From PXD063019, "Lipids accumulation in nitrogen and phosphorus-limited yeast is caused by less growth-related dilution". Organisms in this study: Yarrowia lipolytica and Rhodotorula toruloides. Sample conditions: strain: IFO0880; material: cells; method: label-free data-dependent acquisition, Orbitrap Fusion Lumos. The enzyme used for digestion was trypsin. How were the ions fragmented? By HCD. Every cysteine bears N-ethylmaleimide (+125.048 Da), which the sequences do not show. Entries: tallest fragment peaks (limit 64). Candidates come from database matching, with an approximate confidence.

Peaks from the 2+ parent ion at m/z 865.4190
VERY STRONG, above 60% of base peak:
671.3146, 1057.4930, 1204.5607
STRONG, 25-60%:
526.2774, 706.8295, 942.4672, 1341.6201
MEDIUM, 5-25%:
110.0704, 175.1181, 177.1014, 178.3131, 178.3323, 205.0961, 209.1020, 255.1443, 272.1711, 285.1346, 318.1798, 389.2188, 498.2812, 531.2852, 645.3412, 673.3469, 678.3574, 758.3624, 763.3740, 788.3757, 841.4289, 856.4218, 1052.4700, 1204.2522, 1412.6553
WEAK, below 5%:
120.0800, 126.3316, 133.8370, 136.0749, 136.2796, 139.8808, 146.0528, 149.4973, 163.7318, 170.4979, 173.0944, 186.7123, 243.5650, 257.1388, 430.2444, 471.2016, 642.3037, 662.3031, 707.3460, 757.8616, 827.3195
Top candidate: GFLAHFDTYFTSAPR
Chance of being right: 0.99
Calculated mass: 1728.8260 Da; Mass error: -1.5 ppm; Intensity explained: 86%; Bonds covered: 12 of 14; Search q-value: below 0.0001; Neutral mass: 1728.823 Da; Peptide ends: one end was not made by the enzyme
Peak assignments: y1 +R at 175.1181, y2 +P at 272.1711, y4 +SA at 430.2444, y5 +T at 531.2852, y6 +F at 678.3574, y7 +Y at 841.4289, y8 +T at 942.4672, y9 +D at 1057.4930, y10 +F at 1204.5607, y11 +H at 1341.6201, y11 2+ at 671.3146, y12 +A at 1412.6553, y12 2+ at 706.8295, y13 2+ +L at 763.3740, b2 +GF at 205.0961, b3 +L at 318.1798, b4 +A at 389.2188, b5 +H at 526.2774, b6 +F at 673.3469, b7 +D at 788.3757, b9 +TY at 1052.4700, y2-NH3 at 255.1443, y11-H2O 2+ at 662.3031, a2 at 177.1014, a5 at 498.2812, p-H2O 2+ at 856.4218, AH internal at 209.1020, HF-CO internal at 257.1388, HF internal at 285.1346, AHFD internal at 471.2016, imm. H at 110.0704, imm. F at 120.0800, imm. Y at 136.0749